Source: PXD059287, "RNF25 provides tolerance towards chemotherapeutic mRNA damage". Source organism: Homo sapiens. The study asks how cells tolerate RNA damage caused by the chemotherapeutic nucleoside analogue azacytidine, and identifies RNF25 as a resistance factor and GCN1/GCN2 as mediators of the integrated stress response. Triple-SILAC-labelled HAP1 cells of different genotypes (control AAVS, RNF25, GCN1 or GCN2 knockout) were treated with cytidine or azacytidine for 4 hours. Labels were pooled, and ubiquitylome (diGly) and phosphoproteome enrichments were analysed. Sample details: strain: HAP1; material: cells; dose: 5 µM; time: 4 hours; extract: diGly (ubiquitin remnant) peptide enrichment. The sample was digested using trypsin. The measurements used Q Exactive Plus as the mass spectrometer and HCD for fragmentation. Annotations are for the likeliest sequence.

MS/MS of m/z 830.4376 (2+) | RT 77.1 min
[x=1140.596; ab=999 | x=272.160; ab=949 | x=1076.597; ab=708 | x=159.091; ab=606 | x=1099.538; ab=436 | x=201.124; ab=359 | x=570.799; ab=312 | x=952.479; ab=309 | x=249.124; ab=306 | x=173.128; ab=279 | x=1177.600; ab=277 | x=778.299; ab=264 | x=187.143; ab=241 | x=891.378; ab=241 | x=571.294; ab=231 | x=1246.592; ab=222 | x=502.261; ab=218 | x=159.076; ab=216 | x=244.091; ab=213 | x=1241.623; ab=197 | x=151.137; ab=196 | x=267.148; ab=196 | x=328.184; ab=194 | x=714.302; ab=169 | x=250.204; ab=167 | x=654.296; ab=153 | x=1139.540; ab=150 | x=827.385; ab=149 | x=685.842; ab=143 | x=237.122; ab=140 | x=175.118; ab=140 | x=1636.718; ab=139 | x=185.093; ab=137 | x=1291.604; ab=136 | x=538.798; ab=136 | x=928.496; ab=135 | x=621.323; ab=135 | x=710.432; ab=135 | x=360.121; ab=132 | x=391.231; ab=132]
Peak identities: 151.137 (y1), 159.076 (b2), 250.204 (y2), 272.160 (b3), 360.121 (int(PDM[Oxidation])), 502.261 (b5-H2O), 538.798 (y10-CH4SO^2), 570.799 (y10^2), 621.323 (y11^2), 685.842 (y12-H2O^2), 710.432 (y6), 928.496 (y8), 1140.596 (y10), 1241.623 (y11)
Ranking:
#1 TGLFTPDM[Oxidation]AFEAIVK[Label:2H(4)] (prob. 0.99)
Mods: oxidation on M8 and a SILAC label on K15 | Calculated mass: 1658.8528 Da | Cleavages seen: 8 of 14 | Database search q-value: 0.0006 | Neutral mass: 1658.861 Da | Order taken from the database: T1-G2, P6-D7, M8-A9, F10-I13